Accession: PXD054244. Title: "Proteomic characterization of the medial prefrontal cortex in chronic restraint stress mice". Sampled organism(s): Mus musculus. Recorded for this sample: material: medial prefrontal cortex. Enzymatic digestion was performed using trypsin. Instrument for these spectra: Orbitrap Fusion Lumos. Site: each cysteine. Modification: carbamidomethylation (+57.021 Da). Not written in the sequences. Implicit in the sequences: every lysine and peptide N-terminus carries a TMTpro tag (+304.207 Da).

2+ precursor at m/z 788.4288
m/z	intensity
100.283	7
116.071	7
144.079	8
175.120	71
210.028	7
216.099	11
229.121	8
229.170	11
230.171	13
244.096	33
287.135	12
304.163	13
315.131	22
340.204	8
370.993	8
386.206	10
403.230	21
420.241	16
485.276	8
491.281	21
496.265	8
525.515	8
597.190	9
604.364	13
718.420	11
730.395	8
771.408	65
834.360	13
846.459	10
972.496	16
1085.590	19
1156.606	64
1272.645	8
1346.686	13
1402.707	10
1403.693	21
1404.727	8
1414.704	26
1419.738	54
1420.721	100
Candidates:
1. DALNQAQQVER (99%)
Molecular formula: C59[13C]7H111N19[15N]2O23 | Theoretical neutral mass: 1574.8337 Da | Mass error: +5.9 ppm | Bond coverage: 7 of 10 | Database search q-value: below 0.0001 | Precursor neutral mass: 1574.843 Da
Fragment ions:
175.120 → y1
1156.606 → y10
403.230 → y3
491.281 → b2
1085.590 → y9
420.241 → b1
972.496 → y8
304.163 → y2
604.364 → b3
287.135 → y2-17
386.206 → y3-17
846.459 → b5
730.395 → y6